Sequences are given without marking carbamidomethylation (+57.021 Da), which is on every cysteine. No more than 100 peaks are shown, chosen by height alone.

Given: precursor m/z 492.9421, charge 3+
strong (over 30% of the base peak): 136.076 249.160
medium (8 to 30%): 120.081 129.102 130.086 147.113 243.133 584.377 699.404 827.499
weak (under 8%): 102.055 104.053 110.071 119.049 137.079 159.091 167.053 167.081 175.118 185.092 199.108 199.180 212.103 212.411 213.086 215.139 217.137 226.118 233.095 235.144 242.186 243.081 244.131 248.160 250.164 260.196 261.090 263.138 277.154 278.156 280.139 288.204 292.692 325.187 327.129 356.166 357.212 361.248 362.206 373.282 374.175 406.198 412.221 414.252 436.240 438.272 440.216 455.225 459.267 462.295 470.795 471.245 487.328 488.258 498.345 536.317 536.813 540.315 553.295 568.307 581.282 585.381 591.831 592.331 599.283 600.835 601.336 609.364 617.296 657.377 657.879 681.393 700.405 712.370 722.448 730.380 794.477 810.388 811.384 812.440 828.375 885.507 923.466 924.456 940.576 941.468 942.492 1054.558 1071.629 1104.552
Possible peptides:
  YLEMLKDPNIIK - 99%
Calculated monoisotopic mass: 1475.8058 Da; Precursor error: -0.9 ppm; Backbone bonds with an ion: 11 of 11; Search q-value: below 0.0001; Neutral mass: 1475.804 Da; Residues whose order the peaks leave open: none
Peaks accounted for: {"147.113": "y1 +K", "260.196": "y2 +I", "373.282": "y3 +I", "487.328": "y4 +N", "584.377": "y5 +P", "292.692": "y5^2+", "699.404": "y6 +D", "827.499": "y7 +K", "414.252": "y7^2+", "940.576": "y8 +L", "470.795": "y8^2+", "1071.629": "y9 +M", "536.317": "y9^2+", "600.835": "y10^2+ +E", "657.377": "y11^2+ +L", "277.154": "b2 +YL", "406.198": "b3 +E", "129.102": "y1-18", "130.086": "y1-17", "242.186": "y2-18", "681.393": "y6-18", "591.831": "y10-18^2+", "249.160": "a2", "185.092": "internal DP-28", "212.103": "internal PN", "213.086": "internal DP", "215.139": "internal LE-28", "233.095": "internal EM-28", "243.081": "internal EM-18", "243.133": "internal LE", "244.131": "internal KD", "261.090": "internal EM", "325.187": "internal PNI", "327.129": "internal DPN", "356.166": "internal LEM-18", "357.212": "internal LKD", "374.175": "internal LEM", "438.272": "internal PNII", "440.216": "internal DPNI", "455.225": "internal KDPN", "102.055": "immonium E", "104.053": "immonium M", "136.076": "immonium Y", "137.079": "immonium Y M+1", "250.164": "a2 M+1", "278.156": "b2 M+1", "585.381": "y5 M+1", "592.331": "y10-18^2+ M+1", "601.336": "y10^2+ M+1", "657.879": "y11^2+ M+1", "700.405": "y6 M+1"}

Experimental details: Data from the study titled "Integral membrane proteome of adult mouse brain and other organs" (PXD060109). The biological material was derived from Mus musculus. Sample details: genotype: wild type; material: intestine; extract: integral membrane fraction (carbonate-extracted); time: adult. Cleaved with trypsin.